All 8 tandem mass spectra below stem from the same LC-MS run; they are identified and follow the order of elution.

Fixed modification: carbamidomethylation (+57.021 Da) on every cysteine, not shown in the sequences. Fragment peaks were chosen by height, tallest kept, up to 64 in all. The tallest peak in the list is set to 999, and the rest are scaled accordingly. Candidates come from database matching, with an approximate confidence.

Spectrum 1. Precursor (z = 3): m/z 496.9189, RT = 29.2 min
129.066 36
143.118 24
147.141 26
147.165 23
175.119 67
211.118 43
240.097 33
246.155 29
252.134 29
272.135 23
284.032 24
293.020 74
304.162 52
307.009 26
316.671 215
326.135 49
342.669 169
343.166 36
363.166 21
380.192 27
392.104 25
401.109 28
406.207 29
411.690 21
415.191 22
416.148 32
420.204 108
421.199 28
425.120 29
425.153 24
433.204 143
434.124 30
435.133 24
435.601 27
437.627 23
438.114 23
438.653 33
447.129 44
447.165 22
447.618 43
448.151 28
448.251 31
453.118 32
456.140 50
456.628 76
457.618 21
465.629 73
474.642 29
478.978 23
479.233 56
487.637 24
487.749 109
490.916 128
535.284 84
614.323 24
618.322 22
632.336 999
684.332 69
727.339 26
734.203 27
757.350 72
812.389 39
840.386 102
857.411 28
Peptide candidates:
* GKEERQEPSTTAR (90%)
Modified residues: none | Elemental formula: C59H101N21O24 | From protein: DNA (cytosine-5)-methyltransferase 3A (DNMT3A, Q9Y6K1) | Organism: Homo sapiens
Peak labels: 632.336 [y6], 316.671 [y6^2+], 490.916 [precursor-18^3+], 420.204 [b7-18^2+], 840.386 [b7-17], 535.284 [y5], 175.119 [y1], 448.251 [y4], 246.155 [y2], 857.411 [b7], 614.323 [y6-18], 415.191 [internal-EER]

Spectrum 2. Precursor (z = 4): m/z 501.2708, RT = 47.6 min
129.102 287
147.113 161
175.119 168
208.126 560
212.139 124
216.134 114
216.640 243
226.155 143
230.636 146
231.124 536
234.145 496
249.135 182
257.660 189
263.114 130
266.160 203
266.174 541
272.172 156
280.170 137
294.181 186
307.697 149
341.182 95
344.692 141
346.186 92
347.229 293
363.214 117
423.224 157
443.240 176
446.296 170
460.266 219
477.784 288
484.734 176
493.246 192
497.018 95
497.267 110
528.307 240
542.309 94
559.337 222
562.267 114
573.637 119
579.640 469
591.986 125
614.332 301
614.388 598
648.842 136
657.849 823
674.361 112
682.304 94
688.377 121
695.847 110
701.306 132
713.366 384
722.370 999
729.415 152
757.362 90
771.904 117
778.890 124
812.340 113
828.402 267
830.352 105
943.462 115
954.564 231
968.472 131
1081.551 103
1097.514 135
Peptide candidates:
* KHPPVESGDTPKDPAVISK (99%)
Modified residues: none | Elemental formula: C88H144N24O29 | From protein: DNA (cytosine-5)-methyltransferase 3A (DNMT3A, Q9Y6K1) | Organism: Homo sapiens
Peak labels: 722.370 [y14^2+], 657.849 [y13^2+], 614.388 [y6], 234.145 [y2], 579.640 [y17^3+], 713.366 [y14-18^2+], 614.332 [y12^2+], 347.229 [y3], 477.784 [y9^2+], 129.102 [y1-18], 528.307 [y10^2+], 954.564 [y9], 559.337 [b5], 460.266 [b4], 266.160 [b2], 294.181 [internal-PPV], 249.135 [b2-17], 443.240 [b4-17], 446.296 [y4], 147.113 [y1], 423.224 [internal-PPVE], 729.415 [y7], 307.697 [y6^2+], 230.636 [b4^2+], 226.155 [internal-PK], 344.692 [b6^2+], 280.170 [b5^2+], 648.842 [y13-18^2+], 778.890 [b15^2+], 688.377 [b6], 363.214 [b3], 771.904 [y15^2+], 216.134 [y2-18], 497.267 [precursor-17^4+ isotope], 497.018 [precursor-17^4+], 341.182 [internal-PKD], 542.309 [b5-17], 346.186 [b3-17]

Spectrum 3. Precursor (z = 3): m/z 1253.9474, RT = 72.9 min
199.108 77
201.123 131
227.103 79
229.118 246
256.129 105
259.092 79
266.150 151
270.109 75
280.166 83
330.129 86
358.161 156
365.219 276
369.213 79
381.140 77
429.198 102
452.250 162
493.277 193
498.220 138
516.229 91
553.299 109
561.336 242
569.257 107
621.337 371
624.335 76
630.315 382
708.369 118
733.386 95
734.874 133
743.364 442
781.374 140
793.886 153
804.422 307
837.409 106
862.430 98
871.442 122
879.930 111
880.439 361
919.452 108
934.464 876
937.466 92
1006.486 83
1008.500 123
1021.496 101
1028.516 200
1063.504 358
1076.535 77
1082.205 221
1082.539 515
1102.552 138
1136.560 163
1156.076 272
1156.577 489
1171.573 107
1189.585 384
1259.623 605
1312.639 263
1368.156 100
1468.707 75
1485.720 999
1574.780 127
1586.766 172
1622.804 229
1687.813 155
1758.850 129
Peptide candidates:
* VEEASPPAVQQPTDPASPTVATTPEPVGSDAGDKNATK (99%)
Modified residues: none | Elemental formula: C159H255N43O62 | From protein: DNA (cytosine-5)-methyltransferase 3A (DNMT3A, Q9Y6K1) | Organism: Homo sapiens
Peak labels: 1485.720 [y15], 1259.623 [y13], 1156.577 [y24^2+ isotope], 743.364 [y15^2+], 630.315 [y13^2+], 621.337 [internal-PPAVQQ], 880.439 [b9], 1063.504 [y11], 804.422 [y8], 365.219 [internal-PPAV], 1156.076 [y24^2+], 1312.639 [y27^2+], 229.118 [b2], 561.336 [y5], 1622.804 [y33^2+], 1028.516 [y21^2+], 493.277 [internal-PPAVQ], 1586.766 [y16], 1136.560 [b11], 358.161 [b3], 1687.813 [y17], 793.886 [y16^2+], 266.150 [internal-PPA], 781.374 [b8], 498.220 [b5-18], 201.123 [a2], 1758.850 [y18], 1008.500 [b10], 879.930 [y18^2+], 553.299 [internal-PASPTV], 919.452 [y9], 569.257 [internal-PTDPAS], 256.129 [internal-ASP], 429.198 [b4], 1368.156 [y28-17^2+], 862.430 [b9-18], 733.386 [y7], 516.229 [b5], 330.129 [internal-EEA], 1006.486 [y10], 259.092 [internal-EE], 369.213 [internal-PTVA], 227.103 [internal-PE], 199.108 [internal-PT]

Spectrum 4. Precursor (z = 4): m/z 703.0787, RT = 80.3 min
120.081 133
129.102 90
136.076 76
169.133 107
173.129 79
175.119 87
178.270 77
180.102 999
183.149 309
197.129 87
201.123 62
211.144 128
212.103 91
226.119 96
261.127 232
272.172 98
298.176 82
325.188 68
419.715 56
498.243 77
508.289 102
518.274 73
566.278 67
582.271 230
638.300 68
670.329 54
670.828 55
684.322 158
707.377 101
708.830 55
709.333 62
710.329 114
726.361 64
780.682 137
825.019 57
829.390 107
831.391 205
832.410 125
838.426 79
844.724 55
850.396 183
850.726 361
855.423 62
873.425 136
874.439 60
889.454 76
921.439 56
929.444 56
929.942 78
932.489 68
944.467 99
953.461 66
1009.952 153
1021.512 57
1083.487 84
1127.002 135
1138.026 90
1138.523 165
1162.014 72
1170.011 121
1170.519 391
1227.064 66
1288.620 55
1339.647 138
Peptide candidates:
* LM[+15.9949]PLSSFCSAFHQATYNKQPM[+15.9949]YR (90%)
Modified residues: oxidation on M2 and oxidation on M21 | Elemental formula: C124H185N33O36S3 | From protein: DNA (cytosine-5)-methyltransferase 3A (DNMT3A, Q9Y6K1) | Organism: Homo sapiens
Peak labels: 261.127 [b2], 582.271 [y4], 850.396 [y13^2+], 1138.523 [y19-64^2+ isotope], 120.081 [imm. F], 1170.011 [y19^2+], 710.329 [y5], 1138.026 [y19-64^2+], 197.129 [b2-64], 175.119 [y1], 838.426 [y6], 929.942 [y15^2+ isotope], 136.076 [imm. Y], 518.274 [y4-64], 419.715 [y6^2+], 929.444 [y15^2+]

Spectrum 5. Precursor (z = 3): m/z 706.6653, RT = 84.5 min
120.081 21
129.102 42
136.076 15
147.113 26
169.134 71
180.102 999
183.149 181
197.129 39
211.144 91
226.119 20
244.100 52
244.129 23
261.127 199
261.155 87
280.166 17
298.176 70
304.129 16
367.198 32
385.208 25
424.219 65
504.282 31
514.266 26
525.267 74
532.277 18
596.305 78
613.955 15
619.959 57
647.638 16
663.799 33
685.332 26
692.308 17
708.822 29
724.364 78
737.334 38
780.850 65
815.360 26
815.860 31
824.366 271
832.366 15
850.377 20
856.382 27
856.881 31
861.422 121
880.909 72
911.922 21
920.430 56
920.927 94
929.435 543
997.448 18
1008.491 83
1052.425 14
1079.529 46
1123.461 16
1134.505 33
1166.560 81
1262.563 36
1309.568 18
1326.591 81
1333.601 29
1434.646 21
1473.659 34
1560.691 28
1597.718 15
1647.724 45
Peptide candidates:
* LM[+15.9949]PLSSFCSAFHQATYNK (99%)
Modified residues: oxidation on M2 | Elemental formula: C94H140N24O28S2 | From protein: DNA (cytosine-5)-methyltransferase 3A (DNMT3A, Q9Y6K1) | Organism: Homo sapiens
Peak labels: 824.366 [y14^2+], 261.127 [b2], 183.149 [internal-PL-28], 861.422 [y7], 920.927 [y16-17^2+], 211.144 [internal-PL], 261.155 [y2], 1008.491 [y8], 1166.560 [y10], 1326.591 [y11], 596.305 [y5], 724.364 [y6], 525.267 [y4], 880.909 [y15^2+], 298.176 [internal-PLS], 424.219 [y3], 780.850 [y13^2+], 619.959 [y16^3+], 1079.529 [y9], 1647.724 [y14], 129.102 [y1-18], 197.129 [b2-64], 737.334 [y12^2+], 1473.659 [y12], 663.799 [y11^2+], 815.860 [y14-17^2+], 1560.691 [y13], 815.360 [y14-18^2+], 147.113 [y1], 685.332 [precursor-64^3+], 385.208 [internal-PLSS], 244.129 [y2-17], 120.081 [imm. F], 1309.568 [y11-17], 532.277 [internal-PLSSF], 692.308 [internal-PLSSFC], 280.166 [internal-PLS-18], 136.076 [imm. Y]

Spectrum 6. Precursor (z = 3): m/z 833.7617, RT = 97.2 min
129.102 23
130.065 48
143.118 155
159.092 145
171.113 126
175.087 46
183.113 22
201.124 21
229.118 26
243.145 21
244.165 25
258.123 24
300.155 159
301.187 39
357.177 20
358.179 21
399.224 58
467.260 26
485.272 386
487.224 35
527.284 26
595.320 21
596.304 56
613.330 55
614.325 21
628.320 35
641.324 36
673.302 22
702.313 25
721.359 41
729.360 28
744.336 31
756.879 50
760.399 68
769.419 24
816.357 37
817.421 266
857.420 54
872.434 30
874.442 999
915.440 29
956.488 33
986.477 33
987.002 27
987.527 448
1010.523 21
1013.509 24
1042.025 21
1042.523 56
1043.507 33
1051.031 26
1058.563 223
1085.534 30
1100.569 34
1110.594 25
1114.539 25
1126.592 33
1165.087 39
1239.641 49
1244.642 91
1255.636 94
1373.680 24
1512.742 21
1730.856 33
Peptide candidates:
* AVEVQNKPM[+15.9949]IEWALGGFQPSGPK (98%)
Modified residues: oxidation on M9 | Elemental formula: C113H175N29O33S | From protein: DNA (cytosine-5)-methyltransferase 3A (DNMT3A, Q9Y6K1) | Organism: Homo sapiens
Peak labels: 874.442 [y9], 987.527 [y10], 485.272 [y5], 817.421 [y8], 1058.563 [y11], 300.155 [b3], 143.118 [a2], 159.092 [imm. W], 171.113 [b2], 1255.636 [b11], 1244.642 [y12], 760.399 [y7], 399.224 [b4], 1042.523 [y19-17^2+], 596.304 [y6-17], 613.330 [y6], 857.420 [y9-17], 756.879 [b13^2+], 721.359 [b12^2+], 1165.087 [y21^2+], 301.187 [y3], 641.324 [b6], 487.224 [internal-PM[+15.9949]IE], 628.320 [b11^2+], 1100.569 [y20^2+], 1126.592 [b10], 1730.856 [y16], 744.336 [internal-PM[+15.9949]IEWA], 987.002 [y18^2+], 229.118 [internal-VE], 527.284 [b5], 1051.031 [y19^2+], 467.260 [y5-18], 244.165 [y2], 769.419 [b7], 258.123 [internal-WA], 1373.680 [y13], 1013.509 [b9], 129.102 [y1-18], 673.302 [internal-PM[+15.9949]IEW], 595.320 [y6-18], 243.145 [internal-NK], 1042.025 [y19-18^2+], 201.124 [internal-VE-28], 358.179 [internal-PM[+15.9949]I], 1512.742 [b13], 357.177 [internal-EVQ]

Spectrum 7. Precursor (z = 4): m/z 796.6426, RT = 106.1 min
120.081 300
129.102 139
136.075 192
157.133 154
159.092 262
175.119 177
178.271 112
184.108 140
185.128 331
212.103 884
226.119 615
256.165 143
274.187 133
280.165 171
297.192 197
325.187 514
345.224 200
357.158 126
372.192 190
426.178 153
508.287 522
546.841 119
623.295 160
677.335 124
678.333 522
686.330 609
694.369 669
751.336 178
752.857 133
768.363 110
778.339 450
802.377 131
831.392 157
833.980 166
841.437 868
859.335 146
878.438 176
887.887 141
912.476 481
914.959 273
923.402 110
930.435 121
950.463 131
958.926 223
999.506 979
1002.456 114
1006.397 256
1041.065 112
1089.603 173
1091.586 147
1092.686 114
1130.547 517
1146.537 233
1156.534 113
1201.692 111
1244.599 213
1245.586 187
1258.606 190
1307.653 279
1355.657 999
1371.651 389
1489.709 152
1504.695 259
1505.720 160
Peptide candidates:
* IAATMENAQKGEIM[+15.9949]PNIPQMSAFWYAVR (98%)
Modified residues: oxidation on M14 | Elemental formula: C141H219N37O41S3 | From protein: Maltose/maltodextrin-binding periplasmic protein (malE, P0AEX9) | Organism: Escherichia coli
Peak labels: 1355.657 [y11], 999.506 [y8], 212.103 [internal-PN], 841.437 [y6], 694.369 [y5], 226.119 [internal-PQ], 508.287 [y4], 678.333 [y11^2+], 1130.547 [y9], 325.187 [internal-PNI], 912.476 [y7], 185.128 [b2], 120.081 [imm. F], 914.959 [b17^2+], 159.092 [imm. W], 1244.599 [b12], 345.224 [y3], 136.075 [imm. Y], 1258.606 [y10], 1245.586 [b23^2+], 175.119 [y1], 157.133 [a2], 256.165 [b3], 184.108 [internal-PN-28], 274.187 [y2], 752.857 [b14^2+], 802.377 [b8], 357.158 [internal-PQM], 677.335 [y5-17], 930.435 [b9]

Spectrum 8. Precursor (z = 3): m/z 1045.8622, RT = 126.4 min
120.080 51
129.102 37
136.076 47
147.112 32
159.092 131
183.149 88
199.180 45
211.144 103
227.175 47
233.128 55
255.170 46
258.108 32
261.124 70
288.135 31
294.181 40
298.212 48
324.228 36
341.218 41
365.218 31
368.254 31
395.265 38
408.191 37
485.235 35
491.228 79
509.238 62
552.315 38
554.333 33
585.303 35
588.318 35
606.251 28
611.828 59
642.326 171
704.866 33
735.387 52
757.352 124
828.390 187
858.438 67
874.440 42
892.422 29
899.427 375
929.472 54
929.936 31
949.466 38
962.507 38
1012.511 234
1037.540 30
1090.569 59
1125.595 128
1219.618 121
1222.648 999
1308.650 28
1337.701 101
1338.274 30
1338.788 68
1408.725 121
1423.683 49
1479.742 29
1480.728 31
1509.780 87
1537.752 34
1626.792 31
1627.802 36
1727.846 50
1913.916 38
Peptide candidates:
* GKSALMFNLQEPYFTWPLIAADGGYAFK (99%)
Modified residues: none | Elemental formula: C150H215N33O39S | From protein: Maltose/maltodextrin-binding periplasmic protein (malE, P0AEX9) | Organism: Escherichia coli
Peak labels: 1222.648 [y12], 899.427 [y9], 1012.511 [y10], 828.390 [y8], 642.326 [y6], 159.092 [imm. W], 1125.595 [y11], 757.352 [y7], 1219.618 [b11], 1408.725 [y13], 211.144 [internal-PL], 183.149 [internal-PL-28], 1509.780 [y14], 261.124 [internal-PY], 509.238 [internal-PYFT], 611.828 [y12^2+], 1090.569 [b10], 233.128 [internal-PY-28], 735.387 [b7], 120.080 [imm. F], 1727.846 [b15], 298.212 [internal-LIA], 227.175 [internal-LI], 136.076 [imm. Y], 199.180 [internal-LI-28], 294.181 [y2], 962.507 [b9], 395.265 [internal-PLIA], 1913.916 [b16], 129.102 [y1-18], 408.191 [internal-PYF], 1627.802 [b14 isotope], 324.228 [internal-PLI], 485.235 [internal-NLQE], 585.303 [y5], 588.318 [b6], 704.866 [y13^2+], 258.108 [internal-QE], 147.112 [y1], 1626.792 [b14], 288.135 [internal-TW], 365.218 [y3], 1479.742 [b13]

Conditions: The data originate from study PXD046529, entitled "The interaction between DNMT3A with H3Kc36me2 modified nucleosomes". Organism: Homo sapiens. The sample was digested using trypsin. For these measurements the instrument was Orbitrap Fusion Lumos.